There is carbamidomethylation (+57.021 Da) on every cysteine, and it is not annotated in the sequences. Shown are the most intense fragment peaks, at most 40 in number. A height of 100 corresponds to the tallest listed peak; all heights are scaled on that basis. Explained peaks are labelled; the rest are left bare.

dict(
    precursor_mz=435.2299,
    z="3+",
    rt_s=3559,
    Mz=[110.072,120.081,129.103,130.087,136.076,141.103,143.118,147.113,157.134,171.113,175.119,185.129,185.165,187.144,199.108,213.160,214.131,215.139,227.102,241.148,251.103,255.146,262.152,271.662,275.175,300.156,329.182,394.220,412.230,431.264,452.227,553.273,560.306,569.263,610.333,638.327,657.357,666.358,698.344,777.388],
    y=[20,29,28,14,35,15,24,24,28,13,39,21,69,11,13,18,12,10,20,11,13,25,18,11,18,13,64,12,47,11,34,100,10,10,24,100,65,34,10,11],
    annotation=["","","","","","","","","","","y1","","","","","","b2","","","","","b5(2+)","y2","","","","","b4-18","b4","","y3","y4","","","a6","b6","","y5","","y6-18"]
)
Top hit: GRPTPEITW[+3.9949]SR (0.90)
Modifications: oxidation to kynurenine on W9; Formula: C56H90N18O18; Monoisotopic mass: 1302.6680 Da; Precursor error: -0.1 ppm; Share of listed intensity explained: 42%; Bond coverage: 8 of 10; Precursor neutral mass: 1302.668 Da

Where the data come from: Biological source: Homo sapiens. Sample details: run type: pooled QC; method: Q Exactive HF-X, label-free data-dependent acquisition, unfractionated. Protease: trypsin. Fragmentation: HCD.